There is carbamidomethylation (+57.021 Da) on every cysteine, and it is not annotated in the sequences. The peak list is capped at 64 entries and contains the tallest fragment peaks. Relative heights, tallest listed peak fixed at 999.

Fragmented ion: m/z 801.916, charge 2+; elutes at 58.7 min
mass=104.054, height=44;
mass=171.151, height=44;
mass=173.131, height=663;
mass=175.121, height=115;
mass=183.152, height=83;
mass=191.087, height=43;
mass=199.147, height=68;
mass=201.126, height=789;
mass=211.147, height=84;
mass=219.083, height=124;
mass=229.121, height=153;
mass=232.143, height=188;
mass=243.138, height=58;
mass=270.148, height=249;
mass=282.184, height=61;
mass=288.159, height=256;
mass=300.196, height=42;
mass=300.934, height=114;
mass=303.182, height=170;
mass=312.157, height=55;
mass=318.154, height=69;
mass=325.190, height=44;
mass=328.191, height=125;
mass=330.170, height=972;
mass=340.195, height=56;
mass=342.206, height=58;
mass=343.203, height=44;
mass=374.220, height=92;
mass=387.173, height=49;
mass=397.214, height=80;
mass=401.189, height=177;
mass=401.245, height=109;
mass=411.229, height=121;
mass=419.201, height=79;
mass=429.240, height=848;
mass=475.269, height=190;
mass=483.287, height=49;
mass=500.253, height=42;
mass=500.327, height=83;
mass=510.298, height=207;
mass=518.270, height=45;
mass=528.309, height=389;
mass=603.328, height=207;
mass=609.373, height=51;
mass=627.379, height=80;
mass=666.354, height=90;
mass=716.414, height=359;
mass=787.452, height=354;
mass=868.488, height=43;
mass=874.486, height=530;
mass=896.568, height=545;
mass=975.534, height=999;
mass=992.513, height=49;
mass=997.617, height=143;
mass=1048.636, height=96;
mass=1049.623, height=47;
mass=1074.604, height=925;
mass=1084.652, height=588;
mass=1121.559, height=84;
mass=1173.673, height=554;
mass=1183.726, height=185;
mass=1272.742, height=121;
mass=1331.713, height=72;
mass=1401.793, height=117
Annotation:
- y8, 992.513
- y9, 1121.559
- y11++, 666.354
Candidate: GDVPLEEALEQFQK, 60%; or another sequence or form, 40%

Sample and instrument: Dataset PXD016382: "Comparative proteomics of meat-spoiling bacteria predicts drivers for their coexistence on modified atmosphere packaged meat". Sample details: material: bacterial cells; medium: meat simulation medium; time: exponential growth phase. Digestion enzyme: trypsin. Instrument: Q Exactive HF-X (fragmentation by HCD).